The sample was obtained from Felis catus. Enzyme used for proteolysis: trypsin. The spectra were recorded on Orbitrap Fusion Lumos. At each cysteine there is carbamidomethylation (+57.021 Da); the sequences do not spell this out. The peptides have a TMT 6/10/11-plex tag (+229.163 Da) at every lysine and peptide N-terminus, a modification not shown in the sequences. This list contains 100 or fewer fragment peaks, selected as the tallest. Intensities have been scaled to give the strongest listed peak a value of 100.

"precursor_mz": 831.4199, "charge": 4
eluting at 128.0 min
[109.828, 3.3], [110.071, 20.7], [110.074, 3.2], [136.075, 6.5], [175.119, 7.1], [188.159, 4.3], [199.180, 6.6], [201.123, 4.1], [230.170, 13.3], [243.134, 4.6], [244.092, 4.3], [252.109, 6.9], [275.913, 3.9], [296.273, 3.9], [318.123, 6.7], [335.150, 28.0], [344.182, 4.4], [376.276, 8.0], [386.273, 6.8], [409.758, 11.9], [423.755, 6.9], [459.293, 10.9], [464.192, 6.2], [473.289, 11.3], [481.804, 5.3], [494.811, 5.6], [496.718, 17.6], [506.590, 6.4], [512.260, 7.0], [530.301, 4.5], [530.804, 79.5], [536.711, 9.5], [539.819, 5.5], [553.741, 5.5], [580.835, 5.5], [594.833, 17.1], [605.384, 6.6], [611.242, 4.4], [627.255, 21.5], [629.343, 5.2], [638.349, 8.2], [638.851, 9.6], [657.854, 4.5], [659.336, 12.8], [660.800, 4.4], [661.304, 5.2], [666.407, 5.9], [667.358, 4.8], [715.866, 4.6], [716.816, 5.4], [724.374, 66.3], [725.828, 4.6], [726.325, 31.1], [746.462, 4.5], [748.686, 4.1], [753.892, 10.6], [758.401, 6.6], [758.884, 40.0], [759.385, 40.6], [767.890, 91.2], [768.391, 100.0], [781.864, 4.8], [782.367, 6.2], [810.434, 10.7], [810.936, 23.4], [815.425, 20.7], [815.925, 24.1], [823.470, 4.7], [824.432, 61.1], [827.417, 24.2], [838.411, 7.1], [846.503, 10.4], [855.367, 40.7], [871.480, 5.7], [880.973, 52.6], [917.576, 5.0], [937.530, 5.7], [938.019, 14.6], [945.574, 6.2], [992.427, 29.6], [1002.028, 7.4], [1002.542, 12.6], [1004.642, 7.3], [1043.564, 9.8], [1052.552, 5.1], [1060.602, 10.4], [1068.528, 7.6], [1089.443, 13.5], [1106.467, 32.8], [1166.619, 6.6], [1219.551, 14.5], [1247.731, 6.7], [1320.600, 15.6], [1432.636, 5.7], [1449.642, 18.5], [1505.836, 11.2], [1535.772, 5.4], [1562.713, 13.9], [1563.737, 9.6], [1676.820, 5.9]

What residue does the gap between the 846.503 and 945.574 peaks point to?
The separation is 99.071, consistent with valine (V) at residue mass 99.068.

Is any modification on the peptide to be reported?
No, none to report.

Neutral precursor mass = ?
3321.650 Da [(m/z − 1.00728) × 4].

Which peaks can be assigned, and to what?
immonium H	110.071
immonium Y	136.075
y1	175.119
internal VT	201.123
tag ion	230.170
internal IE	243.134
internal DQ	244.092
internal NH	252.109
y2-NH3	318.123
y2	335.150
internal IET	344.182
b1	386.273
b5^2	423.755
y3	464.192
b6^2	473.289
y7^2	496.718
b7^2	530.804
y8^2	553.741
b8^2	594.833
y4	627.255
b9-H2O^2	629.343
b9^2	638.349
b9^2 isotope	638.851
b10-H2O^2	657.854
y10^2	660.800
y10^2 isotope	661.304
b4-NH3	666.407
b11-NH3^2	715.866
y11-NH3^2	716.816
b11^2	724.374
y5	726.325
b12-H2O^2	758.884
b12-H2O^2 isotope	759.385
b12^2	767.890
b12^2 isotope	768.391
y12^2	781.864
y12^2 isotope	782.367
b13-H2O^2	815.425
b13-NH3^2	815.925
b13^2	824.432
y13^2	838.411
b5	846.503
y6	855.367
b14^2	880.973
a6	917.576
b6	945.574
y7	992.427
b16^2	1002.028
b7-NH3	1043.564
b17^2	1052.552
b7	1060.602
y8-NH3	1089.443
y8	1106.467
y9	1219.551
y10	1320.600
y11	1449.642

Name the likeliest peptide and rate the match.
RPVTYVDQSGDSIIIETLNHEVYECR
Confidence: 99%
Runners-up: none close

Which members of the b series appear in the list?
b1, b5, b6, b7, b8, b9, b11, b12, b13, b14, b16 and b17.

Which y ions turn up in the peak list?
y1, y2, y3, y4, y5, y6, y7, y8, y9, y10, y11, y12 and y13.

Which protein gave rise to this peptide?
Amine oxidase (MAOA, A0ABI7VU70), residues 841 to 866.